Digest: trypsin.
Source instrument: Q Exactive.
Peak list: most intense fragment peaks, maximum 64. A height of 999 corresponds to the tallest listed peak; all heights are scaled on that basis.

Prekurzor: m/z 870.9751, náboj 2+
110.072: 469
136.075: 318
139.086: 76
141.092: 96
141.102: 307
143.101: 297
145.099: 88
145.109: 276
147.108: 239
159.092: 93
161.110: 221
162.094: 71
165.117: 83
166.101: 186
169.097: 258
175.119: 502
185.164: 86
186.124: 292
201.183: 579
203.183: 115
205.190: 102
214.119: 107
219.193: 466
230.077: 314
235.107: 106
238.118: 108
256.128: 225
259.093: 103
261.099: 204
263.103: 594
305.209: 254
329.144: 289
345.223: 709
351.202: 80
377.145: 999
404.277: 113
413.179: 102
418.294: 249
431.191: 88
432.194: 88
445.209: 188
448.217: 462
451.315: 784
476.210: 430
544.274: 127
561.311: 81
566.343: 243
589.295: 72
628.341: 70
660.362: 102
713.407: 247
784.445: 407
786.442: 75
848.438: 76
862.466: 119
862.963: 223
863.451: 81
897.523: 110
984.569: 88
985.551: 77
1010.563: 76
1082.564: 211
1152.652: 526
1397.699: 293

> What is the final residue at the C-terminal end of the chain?
Lysine, K.

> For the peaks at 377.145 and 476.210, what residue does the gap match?
The match is valine (V): gap 99.065, residue mass 99.068.

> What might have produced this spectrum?
FDNVLPASLAFDK(itraq8)
Certainty: firm

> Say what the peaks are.
235.107 → a(2)
238.118 → internal PAS-H2O
256.128 → internal PAS
263.103 → b(2)
305.209 → intact tag
329.144 → internal DNV
377.145 → b(3)
448.217 → a(4)
451.315 → y(1)
476.210 → b(4)
566.343 → y(2)
589.295 → b(5)
713.407 → y(3)
784.445 → y(4)
862.466 → prec-NH3²⁺
862.963 → prec-NH3²⁺ 13C
897.523 → y(5)
984.569 → y(6)
1152.652 → y(8)

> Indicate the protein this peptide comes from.
Ubiquitin-like modifier-activating enzyme ATG7 (A0A411F0M8), residues 643 to 655.

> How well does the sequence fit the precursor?
Expected m/z 870.9773; deviation -2.6 ppm.

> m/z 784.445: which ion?
m/z 784.445 is labelled y(4), which refers to the last 4 residues (AFDK), charge 1+.

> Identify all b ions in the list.
b2, b3, b4 and b5.